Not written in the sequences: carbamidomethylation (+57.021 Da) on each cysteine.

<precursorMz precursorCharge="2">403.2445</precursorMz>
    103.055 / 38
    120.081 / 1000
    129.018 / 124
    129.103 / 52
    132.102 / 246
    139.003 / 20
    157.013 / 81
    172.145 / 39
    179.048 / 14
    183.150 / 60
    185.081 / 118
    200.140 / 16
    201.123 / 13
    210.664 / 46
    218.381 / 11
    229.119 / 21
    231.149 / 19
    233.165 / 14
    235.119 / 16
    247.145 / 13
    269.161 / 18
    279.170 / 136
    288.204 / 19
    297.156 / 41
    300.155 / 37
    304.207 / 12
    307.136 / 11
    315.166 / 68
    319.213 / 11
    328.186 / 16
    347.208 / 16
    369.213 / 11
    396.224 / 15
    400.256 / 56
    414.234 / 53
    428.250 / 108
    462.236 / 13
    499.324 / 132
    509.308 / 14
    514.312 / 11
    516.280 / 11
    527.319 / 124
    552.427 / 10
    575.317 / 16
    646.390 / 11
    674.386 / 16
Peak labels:
  120.081 immonium F
  132.102 y1
  172.145 a2
  200.140 b2
  201.123 int DI-CO
  229.119 int DI
  247.145 int VF
  279.170 y2
  297.156 b3-H2O
  300.155 int ADI
  315.166 b3
  328.186 int DIV
  400.256 a4
  428.250 b4
  499.324 a5
  509.308 b5-H2O
  527.319 b5
  646.390 a6
  674.386 b6
Shortlist:
1) KADIVFL [95%]
Modified residues: none
Share of listed intensity explained: 72%
Bonds covered: 5 of 6
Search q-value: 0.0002
Precursor neutral mass: 804.474 Da
Cleavage: one end was not made by the enzyme

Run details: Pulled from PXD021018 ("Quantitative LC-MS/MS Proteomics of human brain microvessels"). The sample is from Homo sapiens. Digestion protease: trypsin. MS2 spectra: HCD, acquired on Q Exactive HF.